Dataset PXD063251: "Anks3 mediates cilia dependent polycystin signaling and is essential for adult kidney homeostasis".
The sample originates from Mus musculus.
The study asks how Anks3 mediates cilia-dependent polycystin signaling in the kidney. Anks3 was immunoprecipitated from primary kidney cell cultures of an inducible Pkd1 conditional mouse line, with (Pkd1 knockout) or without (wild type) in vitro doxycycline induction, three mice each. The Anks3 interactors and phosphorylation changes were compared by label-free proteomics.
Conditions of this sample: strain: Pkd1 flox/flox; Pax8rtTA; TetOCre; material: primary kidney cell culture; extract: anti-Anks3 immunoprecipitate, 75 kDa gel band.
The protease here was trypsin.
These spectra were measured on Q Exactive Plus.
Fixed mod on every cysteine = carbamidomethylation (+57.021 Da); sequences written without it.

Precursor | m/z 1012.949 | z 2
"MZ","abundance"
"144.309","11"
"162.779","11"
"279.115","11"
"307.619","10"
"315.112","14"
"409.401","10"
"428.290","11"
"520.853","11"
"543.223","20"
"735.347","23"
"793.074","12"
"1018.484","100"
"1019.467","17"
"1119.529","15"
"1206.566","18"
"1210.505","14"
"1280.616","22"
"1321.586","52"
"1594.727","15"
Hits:
  FEGPCIDSTPWTTEEQK	very likely, 90%
PTMs: only the fixed ones
Elemental formula: C88H129N21O32S
Calculated monoisotopic mass: 2023.8833 Da
Matched intensity: 59%
Bond coverage: 6 of 16
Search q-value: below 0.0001
Protein: DnaJ homolog subfamily C member 2 (Dnajc2, P54103)
Residues: 544-560
Taxon: Mus musculus
Observed mass: 2023.883 Da
Residues the ladder does not order: F1-P4, C5-I6, P10-W11, T12-K17
Assignments: 1018.484 (y8) | 1321.586 (y11) | 735.347 (y6) | 1206.566 (y10) | 1594.727 (y13) | 1119.529 (y9) | 315.112 (internal GPC)